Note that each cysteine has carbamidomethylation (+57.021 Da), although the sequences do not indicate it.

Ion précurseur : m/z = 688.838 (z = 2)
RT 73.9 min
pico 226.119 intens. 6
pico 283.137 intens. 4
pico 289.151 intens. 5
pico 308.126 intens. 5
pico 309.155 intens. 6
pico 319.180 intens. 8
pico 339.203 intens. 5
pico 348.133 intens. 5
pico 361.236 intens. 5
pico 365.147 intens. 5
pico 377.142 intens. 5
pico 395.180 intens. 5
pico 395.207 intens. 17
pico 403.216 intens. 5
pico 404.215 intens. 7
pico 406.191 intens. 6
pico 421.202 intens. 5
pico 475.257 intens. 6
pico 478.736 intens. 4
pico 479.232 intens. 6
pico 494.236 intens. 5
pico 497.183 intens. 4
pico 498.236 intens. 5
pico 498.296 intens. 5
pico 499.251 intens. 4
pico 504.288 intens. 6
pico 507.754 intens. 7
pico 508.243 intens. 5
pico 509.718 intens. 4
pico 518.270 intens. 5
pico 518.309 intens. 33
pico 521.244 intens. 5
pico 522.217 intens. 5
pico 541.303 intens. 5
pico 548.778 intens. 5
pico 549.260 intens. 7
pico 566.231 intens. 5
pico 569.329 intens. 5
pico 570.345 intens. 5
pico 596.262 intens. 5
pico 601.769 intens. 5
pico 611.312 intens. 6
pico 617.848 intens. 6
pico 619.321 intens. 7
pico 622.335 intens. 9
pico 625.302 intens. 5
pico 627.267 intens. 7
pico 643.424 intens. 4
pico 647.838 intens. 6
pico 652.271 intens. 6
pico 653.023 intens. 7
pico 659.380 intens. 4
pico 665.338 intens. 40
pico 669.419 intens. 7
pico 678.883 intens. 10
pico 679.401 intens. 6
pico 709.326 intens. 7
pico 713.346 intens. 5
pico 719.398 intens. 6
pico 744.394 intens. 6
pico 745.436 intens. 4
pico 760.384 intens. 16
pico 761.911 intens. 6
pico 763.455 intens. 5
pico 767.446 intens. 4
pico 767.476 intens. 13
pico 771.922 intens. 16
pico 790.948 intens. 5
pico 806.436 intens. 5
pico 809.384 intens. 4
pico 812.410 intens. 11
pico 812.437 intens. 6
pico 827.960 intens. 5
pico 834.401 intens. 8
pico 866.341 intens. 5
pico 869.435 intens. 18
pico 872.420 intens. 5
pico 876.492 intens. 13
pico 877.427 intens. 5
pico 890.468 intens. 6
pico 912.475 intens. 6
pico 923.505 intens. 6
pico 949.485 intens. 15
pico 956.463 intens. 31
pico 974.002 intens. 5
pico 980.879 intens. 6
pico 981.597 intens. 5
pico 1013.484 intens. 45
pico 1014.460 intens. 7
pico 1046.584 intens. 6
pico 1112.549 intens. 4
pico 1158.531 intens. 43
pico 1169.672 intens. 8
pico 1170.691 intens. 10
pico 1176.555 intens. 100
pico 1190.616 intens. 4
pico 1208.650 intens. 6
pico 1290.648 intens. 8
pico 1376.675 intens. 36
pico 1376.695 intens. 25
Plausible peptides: {"SLYGSGFM[+15.9949]PFVR": "secure, 99%"}
Formula: C64H93N15O17S
Matched intensity: 39%
Cleavages seen: 7 of 11
Neutral mass: 1375.661 Da
Residues whose order the peaks leave open: S1-L2, P9-R12
Fragment ions:
518.309 y4
665.338 y5
812.410 y6
869.435 y7
956.463 y8
478.736 y8 2+
1013.484 y9
1176.555 y10
421.202 b4
508.243 b5
949.485 y9-CH4SO
498.236 y9-H2O 2+
1112.549 y10-CH4SO
1158.531 y10-H2O
308.126 YGS internal
365.147 YGSG internal

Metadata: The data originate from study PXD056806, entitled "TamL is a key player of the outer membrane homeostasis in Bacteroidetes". Species of origin: Flavobacterium johnsoniae. The sample: medium: CYE medium. enzyme=trypsin. The instrument was timsTOF Pro.